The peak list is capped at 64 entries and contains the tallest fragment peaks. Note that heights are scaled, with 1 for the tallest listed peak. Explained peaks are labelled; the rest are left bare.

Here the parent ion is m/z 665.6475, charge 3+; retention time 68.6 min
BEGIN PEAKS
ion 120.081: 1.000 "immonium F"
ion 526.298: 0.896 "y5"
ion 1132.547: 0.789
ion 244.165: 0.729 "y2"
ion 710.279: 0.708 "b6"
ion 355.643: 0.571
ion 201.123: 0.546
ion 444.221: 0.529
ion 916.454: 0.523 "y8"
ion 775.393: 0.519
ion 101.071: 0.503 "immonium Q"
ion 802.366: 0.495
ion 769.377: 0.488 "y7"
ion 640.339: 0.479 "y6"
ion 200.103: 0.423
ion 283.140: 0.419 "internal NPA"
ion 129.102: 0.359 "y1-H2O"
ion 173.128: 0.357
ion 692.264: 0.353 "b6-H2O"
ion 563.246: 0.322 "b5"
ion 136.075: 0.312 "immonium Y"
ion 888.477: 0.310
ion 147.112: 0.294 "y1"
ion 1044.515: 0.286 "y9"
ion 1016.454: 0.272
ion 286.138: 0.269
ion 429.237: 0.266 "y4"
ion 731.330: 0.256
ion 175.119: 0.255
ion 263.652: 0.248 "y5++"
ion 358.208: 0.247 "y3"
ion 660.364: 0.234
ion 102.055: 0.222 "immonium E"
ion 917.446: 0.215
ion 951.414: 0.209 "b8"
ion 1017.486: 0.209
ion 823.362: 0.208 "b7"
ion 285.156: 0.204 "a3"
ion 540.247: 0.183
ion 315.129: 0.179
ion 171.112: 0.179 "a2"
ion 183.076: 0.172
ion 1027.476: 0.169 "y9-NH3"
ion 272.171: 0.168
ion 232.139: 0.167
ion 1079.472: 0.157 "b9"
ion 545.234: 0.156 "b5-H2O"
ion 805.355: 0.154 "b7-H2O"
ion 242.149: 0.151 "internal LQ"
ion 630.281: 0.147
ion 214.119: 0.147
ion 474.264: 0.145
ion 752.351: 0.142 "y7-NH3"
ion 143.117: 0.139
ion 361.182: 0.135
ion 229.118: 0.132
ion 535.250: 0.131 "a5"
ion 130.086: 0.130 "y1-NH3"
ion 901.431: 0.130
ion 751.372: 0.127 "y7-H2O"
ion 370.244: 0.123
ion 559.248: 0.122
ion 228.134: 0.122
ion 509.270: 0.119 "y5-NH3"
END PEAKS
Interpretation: TPNSYM[Oxidation]LQQFENPANPK (prob. 99%)
Modifications: oxidation on M6; Mass error: +0.1 ppm; Share of listed intensity explained: 56%; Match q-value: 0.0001; From protein: Cysteine synthase (AXG93_4510s1100, A0A176WGR1); Taxon: Marchantia polymorpha; Precursor neutral mass: 1993.921 Da; Order not fixed by the main ion series: T1-Y5
Probable co-eluting peptide: SLIDVATADPDGR/2 at m/z 665.34, with y1 175.119, b2 201.123, y2 232.139, y4 444.221, y5 559.248, y6 630.281, y7 731.330, y8 802.366, y9 901.431

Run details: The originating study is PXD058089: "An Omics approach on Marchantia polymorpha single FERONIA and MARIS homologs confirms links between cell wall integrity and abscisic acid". The sample originates from Marchantia polymorpha. The sample: run type: fraction series; material: thallus with rhizoids; pooled conditions: Tak-1, Tak-2, Mpfer-1, Mpmri-1; extract: strong cation exchange fractionation; fraction: SCX fraction 5. Protease used: trypsin. Fragmentation: HCD; instrument: Q Exactive Plus.